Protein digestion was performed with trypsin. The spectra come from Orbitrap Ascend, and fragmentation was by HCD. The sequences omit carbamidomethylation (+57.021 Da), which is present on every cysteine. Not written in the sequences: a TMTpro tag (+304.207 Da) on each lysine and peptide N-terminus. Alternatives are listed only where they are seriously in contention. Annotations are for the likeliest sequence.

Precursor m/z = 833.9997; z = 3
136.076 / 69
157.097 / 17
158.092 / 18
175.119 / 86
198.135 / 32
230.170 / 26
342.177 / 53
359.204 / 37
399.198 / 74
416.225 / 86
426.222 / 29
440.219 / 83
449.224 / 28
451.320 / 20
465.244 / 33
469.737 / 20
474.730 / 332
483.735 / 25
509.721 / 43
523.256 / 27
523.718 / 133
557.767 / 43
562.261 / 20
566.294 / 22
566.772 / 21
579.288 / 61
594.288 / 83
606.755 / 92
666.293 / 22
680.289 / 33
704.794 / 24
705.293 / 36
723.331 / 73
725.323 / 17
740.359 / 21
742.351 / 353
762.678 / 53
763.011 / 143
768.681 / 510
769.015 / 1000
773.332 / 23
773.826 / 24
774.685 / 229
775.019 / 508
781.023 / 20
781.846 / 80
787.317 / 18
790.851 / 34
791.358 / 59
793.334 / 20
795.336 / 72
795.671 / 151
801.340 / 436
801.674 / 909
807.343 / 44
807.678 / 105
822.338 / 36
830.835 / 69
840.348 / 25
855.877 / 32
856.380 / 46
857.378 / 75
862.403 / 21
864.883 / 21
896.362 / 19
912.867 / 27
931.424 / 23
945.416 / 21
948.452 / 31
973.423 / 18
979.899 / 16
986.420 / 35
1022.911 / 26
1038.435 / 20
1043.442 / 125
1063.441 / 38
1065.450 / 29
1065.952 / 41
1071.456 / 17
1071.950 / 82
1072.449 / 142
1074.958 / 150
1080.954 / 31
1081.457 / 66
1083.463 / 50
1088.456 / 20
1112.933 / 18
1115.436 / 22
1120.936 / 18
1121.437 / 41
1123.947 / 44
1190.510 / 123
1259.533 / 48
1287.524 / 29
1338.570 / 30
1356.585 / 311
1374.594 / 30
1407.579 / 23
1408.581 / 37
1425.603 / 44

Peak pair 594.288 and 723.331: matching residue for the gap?
Spacing 129.043 -> glutamate (E), residue mass 129.043.

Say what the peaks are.
immonium Y: 136.076
y1-NH3: 158.092
y1: 175.119
y3-NH3: 342.177
y3: 359.204
y4-NH3: 399.198
y4: 416.225
b4 2+: 440.219
b1: 465.244
b5-H3PO4 2+: 474.730
b6-H3PO4 2+: 523.256
b5 2+: 523.718
y5-NH3: 562.261
a2: 566.294
y5: 579.288
b2: 594.288
b7-H3PO4 2+: 606.755
b8-H3PO4 2+: 680.289
b3: 723.331
y6-NH3: 725.323
y6: 742.351
p-H3PO4 3+: 801.340
p-H3PO4 3+ isotope: 801.674
b11-H3PO4 2+: 830.835
y7-NH3: 840.348
y7: 857.378
b4-NH3: 862.403
b5-H3PO4: 948.452
y8: 986.420
y9: 1043.442
y10: 1190.510
y11-H3PO4: 1259.533
y12-H3PO4: 1356.585

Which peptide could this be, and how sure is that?
CEERS[+79.9663]PS[+79.9663]FGEDYYGPSR
Confidence: firm
Close rivals: none

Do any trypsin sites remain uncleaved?
Yes; the enzyme missed 1, after R4.